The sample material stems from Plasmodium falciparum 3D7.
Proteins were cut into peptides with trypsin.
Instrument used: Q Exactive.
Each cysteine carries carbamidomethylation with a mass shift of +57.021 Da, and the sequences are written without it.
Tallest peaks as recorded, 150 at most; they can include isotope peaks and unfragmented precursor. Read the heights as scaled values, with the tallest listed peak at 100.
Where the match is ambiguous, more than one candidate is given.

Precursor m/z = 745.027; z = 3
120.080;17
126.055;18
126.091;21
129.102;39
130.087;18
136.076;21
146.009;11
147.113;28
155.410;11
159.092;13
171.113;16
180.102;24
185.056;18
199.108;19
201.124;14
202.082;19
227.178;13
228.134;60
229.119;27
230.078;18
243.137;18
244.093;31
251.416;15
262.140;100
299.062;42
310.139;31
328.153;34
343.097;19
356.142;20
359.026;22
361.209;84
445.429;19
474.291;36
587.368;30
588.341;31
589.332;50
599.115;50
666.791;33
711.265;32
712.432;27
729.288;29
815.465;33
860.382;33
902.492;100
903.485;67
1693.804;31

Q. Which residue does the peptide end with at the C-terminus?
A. It is lysine (K).

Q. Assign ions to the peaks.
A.
147.113	y1 +K
262.140	y2 +D
361.209	y3 +V
474.291	y4 +L
588.341	y5 +N
815.465	y7 +NL
902.492	y8 +S
199.108	b2 +PT
328.153	b3 +E
860.382	b8
129.102	y1-H2O
130.087	y1-NH3
310.139	b3-H2O
729.288	b7-H2O
171.113	a2
201.124	SL internal
202.082	NS internal
228.134	NL internal
229.119	LD internal
230.078	DN internal
244.093	NE internal

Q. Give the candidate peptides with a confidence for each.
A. PTEMNSSLLDNESNLNLVDK - confident

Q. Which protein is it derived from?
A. Cation diffusion facilitator family protein, putative (PF3D7_0715900, Q8IBU1), residues 2 to 21.

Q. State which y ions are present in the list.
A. y1, y2, y3, y4, y5, y7 and y8.

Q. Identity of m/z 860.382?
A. The m/z 860.382 peak is b8, meaning the first 8 residues (PTEMNSSL), charge 1+.

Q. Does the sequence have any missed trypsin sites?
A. Count: 0.